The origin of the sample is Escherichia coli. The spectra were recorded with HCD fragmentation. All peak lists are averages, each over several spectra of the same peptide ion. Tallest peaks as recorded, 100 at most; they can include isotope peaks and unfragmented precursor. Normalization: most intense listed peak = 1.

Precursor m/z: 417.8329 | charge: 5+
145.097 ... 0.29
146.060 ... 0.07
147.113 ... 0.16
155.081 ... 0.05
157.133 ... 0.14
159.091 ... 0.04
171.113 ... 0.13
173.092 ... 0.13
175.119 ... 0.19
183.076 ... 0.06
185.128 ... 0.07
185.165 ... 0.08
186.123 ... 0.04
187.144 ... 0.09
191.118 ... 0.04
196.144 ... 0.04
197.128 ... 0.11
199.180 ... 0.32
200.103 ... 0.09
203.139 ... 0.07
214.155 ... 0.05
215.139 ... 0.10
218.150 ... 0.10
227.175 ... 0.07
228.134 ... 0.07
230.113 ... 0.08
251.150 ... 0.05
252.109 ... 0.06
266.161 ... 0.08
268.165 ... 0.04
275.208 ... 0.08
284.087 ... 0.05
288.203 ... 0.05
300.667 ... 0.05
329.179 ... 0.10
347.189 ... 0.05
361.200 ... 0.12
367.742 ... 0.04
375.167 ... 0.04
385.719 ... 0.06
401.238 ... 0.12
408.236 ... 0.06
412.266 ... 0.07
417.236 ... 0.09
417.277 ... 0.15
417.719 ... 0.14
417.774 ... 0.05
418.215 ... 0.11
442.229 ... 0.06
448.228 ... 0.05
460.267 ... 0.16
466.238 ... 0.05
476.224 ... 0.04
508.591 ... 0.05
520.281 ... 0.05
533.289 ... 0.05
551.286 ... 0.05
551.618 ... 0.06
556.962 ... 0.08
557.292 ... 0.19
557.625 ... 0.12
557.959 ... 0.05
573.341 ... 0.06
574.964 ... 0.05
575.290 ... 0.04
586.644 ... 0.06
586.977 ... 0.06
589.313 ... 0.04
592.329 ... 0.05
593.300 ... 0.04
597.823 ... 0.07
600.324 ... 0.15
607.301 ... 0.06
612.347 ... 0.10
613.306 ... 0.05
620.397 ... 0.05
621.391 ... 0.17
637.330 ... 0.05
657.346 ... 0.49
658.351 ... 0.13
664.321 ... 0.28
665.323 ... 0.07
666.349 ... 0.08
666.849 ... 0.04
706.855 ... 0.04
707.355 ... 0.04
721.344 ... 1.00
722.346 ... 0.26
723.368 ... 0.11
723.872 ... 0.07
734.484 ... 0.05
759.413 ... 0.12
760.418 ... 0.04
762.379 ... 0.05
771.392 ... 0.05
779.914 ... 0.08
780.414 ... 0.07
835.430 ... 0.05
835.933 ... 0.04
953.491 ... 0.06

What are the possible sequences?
{"LLTAQINHLQGHFAEHKK": 0.99}

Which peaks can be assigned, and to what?
147.11,y1
199.18,a2
227.18,b2
275.21,y2
412.27,y3
466.24,int(AEHK)
520.28,y13(3+)
586.64,y15(3+)
586.98,y15(3+)+i
589.31,y10-NH3(2+)
597.82,y10(2+)
612.35,y5
657.35,y11-H2O(2+)
666.35,y11(2+)
666.85,y11(2+)+i
723.37,y12(2+)
723.87,y12(2+)+i
759.41,y6
760.42,y6+i
779.91,y13(2+)
780.41,y13(2+)+i
835.43,y14-NH3(2+)
835.93,y14-NH3(2+)+i
953.49,y8

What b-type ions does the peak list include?
b2.

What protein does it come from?
Small ribosomal subunit protein uS15 (rpsO, P0ADZ4), residues 31 to 48.